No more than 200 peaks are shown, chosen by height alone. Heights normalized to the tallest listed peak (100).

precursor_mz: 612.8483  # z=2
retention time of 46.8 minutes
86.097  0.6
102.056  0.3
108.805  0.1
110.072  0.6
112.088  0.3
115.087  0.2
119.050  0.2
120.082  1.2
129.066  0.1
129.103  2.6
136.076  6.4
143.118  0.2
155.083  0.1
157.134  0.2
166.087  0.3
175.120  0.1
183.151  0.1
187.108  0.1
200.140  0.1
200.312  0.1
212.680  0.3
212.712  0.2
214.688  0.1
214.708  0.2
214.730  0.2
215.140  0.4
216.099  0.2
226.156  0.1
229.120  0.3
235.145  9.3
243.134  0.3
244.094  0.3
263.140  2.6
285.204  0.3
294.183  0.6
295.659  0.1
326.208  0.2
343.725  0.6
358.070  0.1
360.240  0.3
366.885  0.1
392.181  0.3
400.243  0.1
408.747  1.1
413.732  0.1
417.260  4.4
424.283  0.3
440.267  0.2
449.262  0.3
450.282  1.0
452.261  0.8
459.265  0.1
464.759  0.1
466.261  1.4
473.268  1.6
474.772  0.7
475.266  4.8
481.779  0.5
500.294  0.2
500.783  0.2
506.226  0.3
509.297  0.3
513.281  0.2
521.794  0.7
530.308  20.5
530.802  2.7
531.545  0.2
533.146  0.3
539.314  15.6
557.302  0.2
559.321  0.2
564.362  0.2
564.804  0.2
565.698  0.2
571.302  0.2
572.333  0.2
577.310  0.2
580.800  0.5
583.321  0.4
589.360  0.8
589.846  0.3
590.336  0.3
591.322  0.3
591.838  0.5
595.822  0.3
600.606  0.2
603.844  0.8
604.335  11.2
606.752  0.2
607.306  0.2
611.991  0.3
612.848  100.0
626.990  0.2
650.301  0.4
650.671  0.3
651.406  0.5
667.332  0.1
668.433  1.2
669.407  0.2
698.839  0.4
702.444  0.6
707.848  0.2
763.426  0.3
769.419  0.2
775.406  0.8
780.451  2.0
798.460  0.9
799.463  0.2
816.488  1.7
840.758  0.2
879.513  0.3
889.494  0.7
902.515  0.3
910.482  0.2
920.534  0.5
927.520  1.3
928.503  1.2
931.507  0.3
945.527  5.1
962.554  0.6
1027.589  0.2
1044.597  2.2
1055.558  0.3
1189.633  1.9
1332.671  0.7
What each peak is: y1+ (166.087) | y2+ (294.183) | y3+ (450.282) | y5++ (360.240) | y6++ (417.260) | y7+ (962.554) | y7++ (481.779) | b2+ (263.140) | b3+ (392.181) | b4+ (506.226) | b6+ (775.406) | b7+ (931.507) | b7++ (466.261) | b8++ (530.308) | y4-NH3+ (589.360) | y5-NH3+ (702.444) | y6-NH3+ (816.488) | y6-NH3++ (408.747) | y7-NH3+ (945.527) | y7-NH3++ (473.268) | y8-NH3+ (1044.597) | b8-NH3++ (521.794) | a2+ (235.145) | prec-H2O++ (603.844) | prec-NH3++ (604.335) | prec++ (612.848) | internal EN-CO (216.099) | internal VE (229.120) | internal EN (244.094) | internal RK (285.204) | internal ENIR (513.281) | imm(L/I) (86.097) | imm(E) (102.056) | imm(R-NH3) (112.088) | imm(F) (120.082) | imm(Y) (136.076)
Match: YVENIRRKF, secure
Monoisotopic mass: 1223.6775 Da
Bond coverage: 6 of 8
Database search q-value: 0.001
From protein: MYND-type zinc finger-containing chromatin reader ZMYND8 (ZMYND8, Q9ULU4)
Protein positions: 349-357
Observed mass: 1223.682 Da

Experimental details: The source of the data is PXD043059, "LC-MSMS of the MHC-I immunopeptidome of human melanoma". Organism(s): Homo sapiens. Experimental condition: extract: MHC class I immunoprecipitated peptides. Measurement was carried out with no protease digestion. Analysis was carried out on orbitrap.